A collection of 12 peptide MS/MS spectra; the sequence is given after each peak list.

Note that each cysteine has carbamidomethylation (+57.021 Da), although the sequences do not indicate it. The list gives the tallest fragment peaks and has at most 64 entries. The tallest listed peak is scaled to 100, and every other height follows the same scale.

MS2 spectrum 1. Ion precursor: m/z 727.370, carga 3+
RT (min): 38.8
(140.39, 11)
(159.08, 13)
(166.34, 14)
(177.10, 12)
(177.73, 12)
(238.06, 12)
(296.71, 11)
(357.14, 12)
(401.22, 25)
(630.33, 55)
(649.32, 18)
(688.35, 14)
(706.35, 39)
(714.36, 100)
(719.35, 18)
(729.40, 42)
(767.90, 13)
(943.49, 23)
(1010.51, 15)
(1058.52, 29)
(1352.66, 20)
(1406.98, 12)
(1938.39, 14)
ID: TGENPRPGTVIDDVVTQPER (prob. 90%)
PTMs: none
Formula: C91H150N28O34
Calculated mass: 2179.0869 Da
Backbone bonds with an ion: 7 of 19
Source protein: Piwi-like protein Siwi (LOC113497222, A0A7E5VWI4)
Fragment annotation: 159.08 is b2; 401.22 is y3; 630.33 is y5; 729.40 is y6; 943.49 is y8; 1058.52 is y9; 1352.66 is b13

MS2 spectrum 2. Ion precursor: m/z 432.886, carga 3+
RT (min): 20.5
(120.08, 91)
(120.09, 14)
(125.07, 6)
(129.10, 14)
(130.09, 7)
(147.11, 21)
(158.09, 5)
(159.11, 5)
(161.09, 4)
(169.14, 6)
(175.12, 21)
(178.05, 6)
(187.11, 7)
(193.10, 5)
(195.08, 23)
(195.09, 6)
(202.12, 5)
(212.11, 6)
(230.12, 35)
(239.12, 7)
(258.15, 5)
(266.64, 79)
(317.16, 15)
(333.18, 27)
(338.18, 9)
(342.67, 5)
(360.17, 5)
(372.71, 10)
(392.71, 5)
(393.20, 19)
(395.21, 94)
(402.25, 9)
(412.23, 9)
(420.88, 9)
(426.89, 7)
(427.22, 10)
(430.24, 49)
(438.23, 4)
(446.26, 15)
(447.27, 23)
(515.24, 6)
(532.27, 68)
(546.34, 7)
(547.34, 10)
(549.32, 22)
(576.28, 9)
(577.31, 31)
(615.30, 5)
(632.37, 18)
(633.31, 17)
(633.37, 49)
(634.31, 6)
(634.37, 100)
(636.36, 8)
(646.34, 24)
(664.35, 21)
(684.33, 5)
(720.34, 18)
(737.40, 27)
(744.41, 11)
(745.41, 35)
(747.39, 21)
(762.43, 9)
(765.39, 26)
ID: RVSSFSTHGYR (prob. 99%)
PTMs: none
Formula: C56H85N19O17
Calculated mass: 1295.6371 Da
Backbone bonds with an ion: 7 of 10
Source protein: Beta-galactosidase (LOC113504558, A0A7E5WQU6)
Fragment annotation: 120.08 is Imm-F; 158.09 is y1-NH3; 159.11 is internal VS-CO; 175.12 is y1; 187.11 is internal VS; 195.09 is internal HG; 239.12 is internal TH; 266.64 is y4++; 317.16 is y5++; 338.18 is y2; 395.21 is y3; 402.25 is a4; 412.23 is b4-H2O; 426.89 is precursor-H2O+++; 427.22 is precursor-NH3+++; 430.24 is b4; 515.24 is y4-NH3; 532.27 is y4; 549.32 is a5; 577.31 is b5; 615.30 is y5-H2O; 633.31 is y5; 646.34 is b6-H2O; 664.35 is b6; 720.34 is y6; 737.40 is a7; 747.39 is b7-H2O; 765.39 is b7

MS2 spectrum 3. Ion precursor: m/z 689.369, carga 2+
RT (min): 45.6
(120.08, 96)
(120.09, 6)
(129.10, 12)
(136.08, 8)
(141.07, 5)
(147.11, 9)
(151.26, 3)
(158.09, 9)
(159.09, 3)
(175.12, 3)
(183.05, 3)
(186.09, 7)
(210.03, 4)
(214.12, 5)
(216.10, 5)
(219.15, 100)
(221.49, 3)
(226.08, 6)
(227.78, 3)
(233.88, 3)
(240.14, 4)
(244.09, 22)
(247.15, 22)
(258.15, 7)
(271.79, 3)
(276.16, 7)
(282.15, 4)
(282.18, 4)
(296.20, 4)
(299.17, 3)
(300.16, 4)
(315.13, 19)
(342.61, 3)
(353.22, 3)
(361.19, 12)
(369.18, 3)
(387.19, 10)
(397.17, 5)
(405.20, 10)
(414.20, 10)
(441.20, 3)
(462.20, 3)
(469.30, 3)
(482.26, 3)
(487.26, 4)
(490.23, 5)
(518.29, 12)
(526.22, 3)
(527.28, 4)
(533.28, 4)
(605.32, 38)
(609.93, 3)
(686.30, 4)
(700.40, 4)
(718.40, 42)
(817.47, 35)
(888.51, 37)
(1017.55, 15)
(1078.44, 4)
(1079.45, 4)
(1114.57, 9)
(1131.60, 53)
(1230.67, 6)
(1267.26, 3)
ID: FVNEAVLSLEEK (prob. 99%)
PTMs: none
Formula: C62H100N14O21
Calculated mass: 1376.7187 Da
Backbone bonds with an ion: 11 of 11
Source protein: Trifunctional enzyme subunit alpha, mitochondrial (LOC113493488, A0A7E5VG73)
Fragment annotation: 120.08 is Imm-F; 129.10 is y1-H2O; 147.11 is y1; 214.12 is internal VN; 216.10 is internal NE-CO; 219.15 is a2; 226.08 is internal NE-H2O; 244.09 is internal NE; 247.15 is b2; 258.15 is y2-H2O; 276.16 is y2; 282.15 is internal EAV-H2O; 300.16 is internal EAV; 315.13 is internal NEA; 361.19 is b3; 387.19 is y3-H2O; 405.20 is y3; 414.20 is internal VNEA; 490.23 is b4; 518.29 is y4; 605.32 is y5; 700.40 is y6-H2O; 718.40 is y6; 817.47 is y7; 888.51 is y8; 1017.55 is y9; 1114.57 is y10-NH3; 1131.60 is y10; 1230.67 is y11

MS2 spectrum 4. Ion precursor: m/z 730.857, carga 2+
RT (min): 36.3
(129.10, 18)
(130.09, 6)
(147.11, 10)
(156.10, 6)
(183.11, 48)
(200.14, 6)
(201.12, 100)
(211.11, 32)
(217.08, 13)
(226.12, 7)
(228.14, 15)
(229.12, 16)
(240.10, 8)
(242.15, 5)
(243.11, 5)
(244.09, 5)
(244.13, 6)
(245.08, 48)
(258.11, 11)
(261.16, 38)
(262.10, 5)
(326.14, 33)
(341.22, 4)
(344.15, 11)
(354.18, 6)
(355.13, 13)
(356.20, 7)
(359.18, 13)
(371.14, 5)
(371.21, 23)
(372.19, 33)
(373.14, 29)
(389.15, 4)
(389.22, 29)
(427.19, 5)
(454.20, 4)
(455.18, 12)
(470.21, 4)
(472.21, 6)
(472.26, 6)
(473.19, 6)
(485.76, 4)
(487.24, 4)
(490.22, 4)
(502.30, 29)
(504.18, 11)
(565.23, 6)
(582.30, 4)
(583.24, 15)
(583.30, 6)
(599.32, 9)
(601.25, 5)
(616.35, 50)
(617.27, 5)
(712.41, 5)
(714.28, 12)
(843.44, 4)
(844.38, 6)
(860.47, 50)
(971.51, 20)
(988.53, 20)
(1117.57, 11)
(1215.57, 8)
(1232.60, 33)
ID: EVDEQMLNIQNK (prob. 99%)
PTMs: none
Formula: C60H101N17O23S
Calculated mass: 1459.6977 Da
Backbone bonds with an ion: 9 of 11
Fragment annotation: 129.10 is y1-H2O; 130.09 is y1-NH3; 147.11 is y1; 200.14 is internal LN-CO; 201.12 is a2; 211.11 is b2-H2O; 217.08 is internal DE-CO; 228.14 is internal LN; 229.12 is b2; 240.10 is internal EQ-H2O; 242.15 is internal IQ; 243.11 is internal QN; 244.13 is y2-NH3; 245.08 is internal DE; 258.11 is internal EQ; 261.16 is y2; 326.14 is b3-H2O; 341.22 is internal LNI; 344.15 is b3; 355.13 is internal DEQ-H2O; 356.20 is internal NIQ; 359.18 is internal MLN; 371.14 is internal EQM-H2O; 371.21 is y3-H2O; 372.19 is y3-NH3; 373.14 is internal DEQ; 389.15 is internal EQM; 389.22 is y3; 455.18 is b4-H2O; 472.21 is internal VDEQ; 472.26 is internal MLNI; 473.19 is b4; 487.24 is internal QMLN; 502.30 is y4; 504.18 is internal DEQM; 583.24 is b5-H2O; 599.32 is y5-NH3; 601.25 is b5; 616.35 is y5; 714.28 is b6-H2O; 843.44 is y7-NH3; 860.47 is y7; 971.51 is y8-NH3; 988.53 is y8; 1117.57 is y9; 1215.57 is y10-NH3; 1232.60 is y10

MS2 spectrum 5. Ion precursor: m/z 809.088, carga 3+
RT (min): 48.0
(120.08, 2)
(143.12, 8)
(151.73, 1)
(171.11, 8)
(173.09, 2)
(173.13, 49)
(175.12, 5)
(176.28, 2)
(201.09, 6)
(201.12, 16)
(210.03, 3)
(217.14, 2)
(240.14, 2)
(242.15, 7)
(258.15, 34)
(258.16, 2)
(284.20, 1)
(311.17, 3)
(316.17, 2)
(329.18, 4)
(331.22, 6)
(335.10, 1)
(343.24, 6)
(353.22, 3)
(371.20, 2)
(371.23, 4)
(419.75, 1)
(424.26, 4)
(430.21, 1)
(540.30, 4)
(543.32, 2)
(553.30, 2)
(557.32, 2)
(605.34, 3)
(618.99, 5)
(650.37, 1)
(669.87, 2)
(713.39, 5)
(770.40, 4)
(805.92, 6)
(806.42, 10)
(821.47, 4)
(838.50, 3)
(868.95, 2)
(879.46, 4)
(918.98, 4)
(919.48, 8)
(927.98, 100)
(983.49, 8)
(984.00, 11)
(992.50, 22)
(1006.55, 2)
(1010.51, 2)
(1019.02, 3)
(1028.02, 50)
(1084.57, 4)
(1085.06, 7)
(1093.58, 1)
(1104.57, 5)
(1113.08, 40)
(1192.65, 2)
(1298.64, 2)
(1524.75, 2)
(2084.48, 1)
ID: SIGLAEPFANSEVSGQPLAPERR (prob. 99%)
PTMs: none
Formula: C105H169N31O35
Calculated mass: 2424.2397 Da
Backbone bonds with an ion: 14 of 22
Source protein: Protein PRRC2C-like (LOC113493000, A0A7E5VE28)
Fragment annotation: 120.08 is Imm-F; 143.12 is internal IG-CO; 171.11 is internal IG; 173.09 is internal AE-CO; 173.13 is a2; 175.12 is y1; 201.09 is internal AE; 201.12 is b2; 240.14 is b3-H2O; 242.15 is internal GLA; 258.15 is b3; 284.20 is internal IGL; 316.17 is internal PFA; 331.22 is y2; 343.24 is a4; 353.22 is b4-H2O; 371.20 is internal GLAE; 371.23 is b4; 419.75 is y7++; 424.26 is b5-H2O; 430.21 is internal PFAN; 540.30 is y4-NH3; 553.30 is b6-H2O; 557.32 is y4; 605.34 is y11++; 713.39 is y13++; 770.40 is y14++; 805.92 is y15++; 806.42 is y15++ isotope; 821.47 is y7-NH3; 838.50 is y7; 879.46 is y16++; 918.98 is y17-H2O++; 919.48 is y17-NH3++; 927.98 is y17++; 983.49 is b10-NH3; 984.00 is y18-NH3++; 992.50 is y18++; 1006.55 is y9-NH3; 1019.02 is y19-H2O++; 1028.02 is y19++; 1084.57 is y20++; 1085.06 is y20++ isotope; 1093.58 is y10-NH3; 1104.57 is y21-NH3++; 1113.08 is y21++; 1192.65 is y11-NH3; 1298.64 is b13-NH3

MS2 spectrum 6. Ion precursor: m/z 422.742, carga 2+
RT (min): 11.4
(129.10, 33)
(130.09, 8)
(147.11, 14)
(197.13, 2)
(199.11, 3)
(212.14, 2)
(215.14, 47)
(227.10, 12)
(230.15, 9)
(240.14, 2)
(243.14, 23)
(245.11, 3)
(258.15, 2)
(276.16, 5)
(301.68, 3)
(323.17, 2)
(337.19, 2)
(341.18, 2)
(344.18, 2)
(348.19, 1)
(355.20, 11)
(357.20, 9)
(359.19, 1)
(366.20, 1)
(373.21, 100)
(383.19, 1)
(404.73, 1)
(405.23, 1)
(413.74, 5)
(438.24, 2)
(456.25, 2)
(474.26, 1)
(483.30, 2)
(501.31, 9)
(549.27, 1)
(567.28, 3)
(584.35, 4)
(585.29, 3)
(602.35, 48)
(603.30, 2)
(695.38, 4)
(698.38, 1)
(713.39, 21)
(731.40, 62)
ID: IETKPEK (prob. 99%)
PTMs: none
Formula: C37H65N9O13
Calculated mass: 843.4702 Da
Backbone bonds with an ion: 6 of 6
Source protein: Ankyrin repeat domain-containing protein 17 isoform X1 (LOC113496677, A0A7E5VUF2)
Fragment annotation: 129.10 is y1-H2O; 130.09 is y1-NH3; 147.11 is y1; 199.11 is internal PE-CO; 212.14 is internal TK-H2O; 215.14 is a2; 227.10 is internal PE; 230.15 is internal TK; 243.14 is b2; 258.15 is y2-H2O; 276.16 is y2; 301.68 is y5++; 341.18 is internal ETK-H2O; 344.18 is b3; 355.20 is y3-H2O; 357.20 is y6-H2O++; 359.19 is internal ETK; 366.20 is y6++; 373.21 is y3; 413.74 is precursor-H2O++; 456.25 is internal ETKP; 483.30 is y4-H2O; 501.31 is y4; 584.35 is y5-H2O; 602.35 is y5; 698.38 is b6; 713.39 is y6-H2O; 731.40 is y6

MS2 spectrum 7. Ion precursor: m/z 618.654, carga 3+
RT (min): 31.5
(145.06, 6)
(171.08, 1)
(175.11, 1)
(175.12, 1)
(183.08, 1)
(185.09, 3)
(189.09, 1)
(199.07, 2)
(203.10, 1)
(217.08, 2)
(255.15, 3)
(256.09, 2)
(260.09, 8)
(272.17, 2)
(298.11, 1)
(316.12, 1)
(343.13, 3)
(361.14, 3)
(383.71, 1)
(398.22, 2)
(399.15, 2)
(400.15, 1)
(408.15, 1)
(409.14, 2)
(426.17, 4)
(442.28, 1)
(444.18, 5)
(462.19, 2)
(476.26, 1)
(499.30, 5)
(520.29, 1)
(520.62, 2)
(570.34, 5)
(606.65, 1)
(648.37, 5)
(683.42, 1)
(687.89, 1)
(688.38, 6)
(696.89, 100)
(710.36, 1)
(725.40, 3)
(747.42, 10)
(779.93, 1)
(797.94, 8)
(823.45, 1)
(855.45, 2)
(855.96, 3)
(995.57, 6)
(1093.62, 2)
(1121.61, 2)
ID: SGDTTPGSRPGSALAGAVPR (prob. 99%)
PTMs: none
Formula: C76H128N26O28
Calculated mass: 1852.9391 Da
Backbone bonds with an ion: 12 of 19
Source protein: Uncharacterized abhydrolase domain-containing protein DDB_G0269086-like (LOC113499605, A0A7E5W617)
Fragment annotation: 145.06 is b2; 175.11 is internal TT-CO; 175.12 is y1; 185.09 is internal TT-H2O; 189.09 is internal DT-CO; 199.07 is internal DT-H2O; 203.10 is internal TT; 217.08 is internal DT; 255.15 is y2-NH3; 260.09 is b3; 272.17 is y2; 343.13 is b4-H2O; 361.14 is b4; 398.22 is internal PGSR; 442.28 is y4; 444.18 is b5-H2O; 462.19 is b5; 499.30 is y5; 570.34 is y6; 648.37 is y14++; 683.42 is y7; 687.89 is y15-H2O++; 688.38 is y15-NH3++; 696.89 is y15++; 747.42 is y16++; 797.94 is y17++; 855.45 is y18++; 855.96 is y18++ isotope; 995.57 is y11

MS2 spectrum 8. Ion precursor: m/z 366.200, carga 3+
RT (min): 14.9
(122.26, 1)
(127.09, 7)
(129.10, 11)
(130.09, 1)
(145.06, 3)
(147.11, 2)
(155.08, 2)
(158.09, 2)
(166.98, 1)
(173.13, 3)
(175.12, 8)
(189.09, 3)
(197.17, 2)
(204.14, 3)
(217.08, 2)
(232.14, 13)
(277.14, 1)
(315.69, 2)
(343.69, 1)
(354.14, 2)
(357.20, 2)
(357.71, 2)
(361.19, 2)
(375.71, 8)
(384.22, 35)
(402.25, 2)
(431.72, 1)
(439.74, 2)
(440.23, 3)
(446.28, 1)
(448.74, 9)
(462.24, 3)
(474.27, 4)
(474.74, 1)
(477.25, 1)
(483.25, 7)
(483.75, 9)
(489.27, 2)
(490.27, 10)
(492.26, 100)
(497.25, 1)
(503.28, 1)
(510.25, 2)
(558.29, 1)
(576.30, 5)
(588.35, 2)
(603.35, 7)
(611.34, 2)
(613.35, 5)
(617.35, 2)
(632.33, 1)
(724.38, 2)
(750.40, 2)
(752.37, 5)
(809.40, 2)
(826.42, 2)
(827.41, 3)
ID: ISEHRLEGR (prob. 99%)
PTMs: none
Formula: C45H77N17O15
Calculated mass: 1095.5785 Da
Backbone bonds with an ion: 8 of 8
Source protein: Protein purity of essence (LOC113494523, A0A7E5VK81)
Fragment annotation: 158.09 is y1-NH3; 173.13 is a2; 175.12 is y1; 189.09 is internal SE-CO; 217.08 is internal SE; 232.14 is y2; 315.69 is y5++; 354.14 is internal SEH; 361.19 is y3; 375.71 is y6-NH3++; 384.22 is y6++; 439.74 is y7-H2O++; 440.23 is y7-NH3++; 448.74 is y7++; 474.27 is y4; 483.25 is y8-H2O++; 483.75 is y8-NH3++; 492.26 is y8++; 510.25 is internal SEHR; 613.35 is y5-NH3; 750.40 is y6-NH3

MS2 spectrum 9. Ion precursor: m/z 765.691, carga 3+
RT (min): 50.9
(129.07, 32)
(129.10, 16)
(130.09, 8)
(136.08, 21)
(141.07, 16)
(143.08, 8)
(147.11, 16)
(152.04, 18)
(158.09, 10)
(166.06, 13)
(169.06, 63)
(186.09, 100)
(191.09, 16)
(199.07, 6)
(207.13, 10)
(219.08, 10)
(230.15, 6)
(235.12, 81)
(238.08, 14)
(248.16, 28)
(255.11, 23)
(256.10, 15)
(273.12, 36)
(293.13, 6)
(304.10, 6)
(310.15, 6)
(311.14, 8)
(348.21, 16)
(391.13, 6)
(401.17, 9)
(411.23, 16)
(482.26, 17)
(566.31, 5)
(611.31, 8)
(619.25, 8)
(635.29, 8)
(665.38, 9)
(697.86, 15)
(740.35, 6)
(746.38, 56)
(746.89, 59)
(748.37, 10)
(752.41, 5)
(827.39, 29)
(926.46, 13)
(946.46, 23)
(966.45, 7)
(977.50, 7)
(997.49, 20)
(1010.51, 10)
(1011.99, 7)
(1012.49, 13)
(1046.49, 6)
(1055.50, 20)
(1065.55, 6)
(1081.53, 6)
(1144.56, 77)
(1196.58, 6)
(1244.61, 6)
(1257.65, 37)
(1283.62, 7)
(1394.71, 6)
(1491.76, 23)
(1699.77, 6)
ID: GQSMGDLDPHIFAVSEEAYTK (prob. 99%)
PTMs: none
Formula: C100H151N25O35S
Calculated mass: 2294.0525 Da
Backbone bonds with an ion: 16 of 20
Source protein: Unconventional myosin-Va isoform X1 (LOC113499869, A0A7E5W6V9)
Fragment annotation: 129.10 is y1-H2O; 130.09 is y1-NH3; 136.08 is Imm-Y; 147.11 is y1; 158.09 is a2; 169.06 is b2-NH3; 186.09 is b2; 191.09 is internal SM-CO; 207.13 is internal PH-CO; 219.08 is internal SM; 230.15 is y2-H2O; 235.12 is internal PH; 248.16 is y2; 255.11 is b3-H2O; 256.10 is b3-NH3; 273.12 is b3; 304.10 is internal MGD; 348.21 is internal PHI; 391.13 is internal SMGD; 401.17 is internal GDLD; 411.23 is y3; 482.26 is y4; 566.31 is internal PHIFA; 611.31 is y5; 665.38 is internal PHIFAV; 697.86 is y12++; 740.35 is y6; 746.38 is y13++; 746.89 is y13++ isotope; 827.39 is y7; 926.46 is y8; 946.46 is y17++; 997.49 is y9; 1011.99 is y18++; 1012.49 is y18++ isotope; 1046.49 is y19-H2O++; 1055.50 is y19++; 1144.56 is y10; 1257.65 is y11; 1394.71 is y12; 1491.76 is y13

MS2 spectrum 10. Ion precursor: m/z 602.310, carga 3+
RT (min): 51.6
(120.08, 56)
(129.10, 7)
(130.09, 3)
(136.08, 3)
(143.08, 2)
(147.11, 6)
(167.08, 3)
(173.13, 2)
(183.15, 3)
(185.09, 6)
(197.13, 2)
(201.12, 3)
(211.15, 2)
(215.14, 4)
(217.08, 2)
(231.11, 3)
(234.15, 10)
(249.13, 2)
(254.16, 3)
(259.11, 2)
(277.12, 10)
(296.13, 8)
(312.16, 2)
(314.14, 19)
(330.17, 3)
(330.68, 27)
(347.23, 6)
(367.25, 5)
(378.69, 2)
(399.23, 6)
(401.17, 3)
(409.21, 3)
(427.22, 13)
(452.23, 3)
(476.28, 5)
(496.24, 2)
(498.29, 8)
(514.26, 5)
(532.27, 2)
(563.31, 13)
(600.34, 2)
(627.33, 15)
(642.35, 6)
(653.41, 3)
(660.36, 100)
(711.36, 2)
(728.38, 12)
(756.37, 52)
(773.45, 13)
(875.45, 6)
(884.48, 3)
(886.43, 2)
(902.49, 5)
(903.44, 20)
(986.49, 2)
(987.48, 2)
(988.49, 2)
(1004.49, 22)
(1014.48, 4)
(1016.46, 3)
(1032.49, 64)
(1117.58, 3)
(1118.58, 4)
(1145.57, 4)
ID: RPLMEEFEIPSELSK (prob. 99%)
PTMs: none
Formula: C80H129N19O26S
Calculated mass: 1803.9077 Da
Backbone bonds with an ion: 13 of 14
Source protein: Uncharacterized protein LOC113495989 isoform X1 (LOC113495989, A0A7E5VRB3)
Fragment annotation: 120.08 is Imm-F; 129.10 is y1-H2O; 130.09 is y1-NH3; 147.11 is y1; 167.08 is internal PS-H2O; 173.13 is internal LS-CO; 183.15 is internal PL-CO; 185.09 is internal PS; 201.12 is internal LS; 211.15 is internal PL; 217.08 is internal SE; 234.15 is y2; 249.13 is internal EF-CO; 254.16 is b2; 259.11 is internal EF-H2O; 277.12 is internal EF; 296.13 is internal PSE-H2O; 312.16 is internal SEL-H2O; 314.14 is internal PSE; 330.17 is internal SEL; 330.68 is y6++; 347.23 is y3; 367.25 is b3; 378.69 is b6++; 427.22 is internal EIPS; 452.23 is b7++; 476.28 is y4; 498.29 is b4; 514.26 is internal PSELS; 563.31 is y5; 627.33 is b5; 642.35 is y6-H2O; 660.36 is y6; 728.38 is a6; 756.37 is b6; 773.45 is y7; 875.45 is a7; 884.48 is y8-H2O; 902.49 is y8; 903.44 is b7; 1004.49 is a8; 1014.48 is b8-H2O; 1032.49 is b8; 1117.58 is a9; 1118.58 is a9 isotope; 1145.57 is b9

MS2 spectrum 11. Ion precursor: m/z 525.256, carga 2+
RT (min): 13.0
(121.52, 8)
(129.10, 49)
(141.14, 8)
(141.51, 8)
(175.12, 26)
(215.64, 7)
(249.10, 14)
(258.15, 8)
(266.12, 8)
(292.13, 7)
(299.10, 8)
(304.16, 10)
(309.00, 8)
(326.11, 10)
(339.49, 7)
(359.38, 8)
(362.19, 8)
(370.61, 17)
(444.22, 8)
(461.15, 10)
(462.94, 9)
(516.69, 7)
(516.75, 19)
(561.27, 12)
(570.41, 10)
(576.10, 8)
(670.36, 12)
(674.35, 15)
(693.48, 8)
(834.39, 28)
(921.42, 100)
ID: KSCLQEER (prob. 99%)
PTMs: only the fixed ones
Formula: C41H72N14O16S
Calculated mass: 1048.4971 Da
Backbone bonds with an ion: 6 of 7
Source protein: Ankyrin repeat domain-containing protein 17 isoform X1 (LOC113496677, A0A7E5VUF2)
Fragment annotation: 175.12 is y1; 304.16 is y2; 516.75 is precursor-NH3++; 561.27 is y4; 674.35 is y5; 834.39 is y6; 921.42 is y7

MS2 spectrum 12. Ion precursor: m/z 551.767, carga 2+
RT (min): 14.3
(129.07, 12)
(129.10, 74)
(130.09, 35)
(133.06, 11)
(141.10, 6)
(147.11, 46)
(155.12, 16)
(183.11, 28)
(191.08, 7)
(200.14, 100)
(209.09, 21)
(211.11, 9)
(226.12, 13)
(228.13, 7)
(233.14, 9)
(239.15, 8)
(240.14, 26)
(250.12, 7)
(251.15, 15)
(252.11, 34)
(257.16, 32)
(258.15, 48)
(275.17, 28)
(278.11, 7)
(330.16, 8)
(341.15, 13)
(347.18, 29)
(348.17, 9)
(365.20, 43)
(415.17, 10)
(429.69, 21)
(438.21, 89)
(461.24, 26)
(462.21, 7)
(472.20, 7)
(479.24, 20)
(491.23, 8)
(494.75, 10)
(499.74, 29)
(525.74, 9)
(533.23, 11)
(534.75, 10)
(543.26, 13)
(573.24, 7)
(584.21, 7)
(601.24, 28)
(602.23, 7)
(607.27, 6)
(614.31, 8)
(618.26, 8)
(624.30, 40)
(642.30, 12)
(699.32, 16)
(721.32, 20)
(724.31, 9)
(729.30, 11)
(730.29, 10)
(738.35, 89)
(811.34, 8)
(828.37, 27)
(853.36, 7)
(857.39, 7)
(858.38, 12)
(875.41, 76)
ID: NLHNYGEQK (prob. 99%)
PTMs: none
Formula: C47H71N15O16
Calculated mass: 1101.5203 Da
Backbone bonds with an ion: 8 of 8
Source protein: Nucleoporin Nup43 (LOC113496447, A0A7E5VT44)
Fragment annotation: 129.10 is y1-H2O; 130.09 is y1-NH3; 147.11 is y1; 200.14 is a2; 211.11 is b2-NH3; 228.13 is b2; 250.12 is internal NY-CO; 251.15 is internal LH; 252.11 is internal HN; 257.16 is y2-H2O; 258.15 is y2-NH3; 275.17 is y2; 278.11 is internal NY; 347.18 is b3-H2O; 348.17 is b3-NH3; 365.20 is b3; 415.17 is internal HNY; 429.69 is y7-NH3++; 438.21 is y7++; 461.24 is y4; 462.21 is b4-NH3; 472.20 is internal HNYG; 479.24 is b4; 494.75 is y8++; 543.26 is precursor-NH3++; 614.31 is a5; 624.30 is y5; 642.30 is b5; 699.32 is b6; 721.32 is y6-NH3; 738.35 is y6; 811.34 is b7-NH3; 828.37 is b7; 858.38 is y7-NH3; 875.41 is y7

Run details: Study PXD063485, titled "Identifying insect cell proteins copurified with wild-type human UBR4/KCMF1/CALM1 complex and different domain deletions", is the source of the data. The sample originates from Trichoplusia ni. Recorded for this sample: strain: High Five cells; material: purified recombinant human UBR4/KCMF1/CALM1 complex with copurified insect proteins; extract: HisTrap affinity and size-exclusion purification. The digest was prepared with trypsin. The spectra come from Orbitrap Exploris 480, and fragmentation was by HCD.